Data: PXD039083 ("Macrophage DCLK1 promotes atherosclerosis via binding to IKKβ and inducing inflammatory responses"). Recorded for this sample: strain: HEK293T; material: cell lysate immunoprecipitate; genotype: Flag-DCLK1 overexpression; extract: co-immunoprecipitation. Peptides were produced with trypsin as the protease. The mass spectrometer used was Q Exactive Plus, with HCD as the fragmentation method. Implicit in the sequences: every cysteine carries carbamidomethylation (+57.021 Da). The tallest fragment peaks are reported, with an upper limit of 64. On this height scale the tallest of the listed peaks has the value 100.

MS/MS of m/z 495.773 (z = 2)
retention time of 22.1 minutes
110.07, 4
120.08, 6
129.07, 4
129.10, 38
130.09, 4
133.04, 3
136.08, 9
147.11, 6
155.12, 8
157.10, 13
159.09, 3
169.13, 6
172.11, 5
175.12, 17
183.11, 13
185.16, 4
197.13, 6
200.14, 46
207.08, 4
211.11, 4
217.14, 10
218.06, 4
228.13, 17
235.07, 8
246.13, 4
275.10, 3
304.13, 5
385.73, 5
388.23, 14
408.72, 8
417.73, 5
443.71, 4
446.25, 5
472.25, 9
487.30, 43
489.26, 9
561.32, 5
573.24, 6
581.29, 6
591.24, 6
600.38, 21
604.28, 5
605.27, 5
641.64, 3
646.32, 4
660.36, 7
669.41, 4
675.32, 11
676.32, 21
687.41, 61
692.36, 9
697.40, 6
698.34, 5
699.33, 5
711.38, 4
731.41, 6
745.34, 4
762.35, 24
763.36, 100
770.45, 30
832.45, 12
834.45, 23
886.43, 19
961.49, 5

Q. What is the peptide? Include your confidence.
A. GVM[Oxidation]SLVNVR
Conf.: 0.99

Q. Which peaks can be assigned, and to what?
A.
687.41 y6
487.30 y4
129.10 a2
770.45 y7-64
834.45 y7
600.38 y5
175.12 y1
388.23 y3
157.10 b2
408.72 y7-18^2
304.13 b3
417.73 y7^2
385.73 y7-64^2

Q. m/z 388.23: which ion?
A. The annotation at m/z 388.23 is y3, which stands for the last 3 residues (NVR), charge 1+.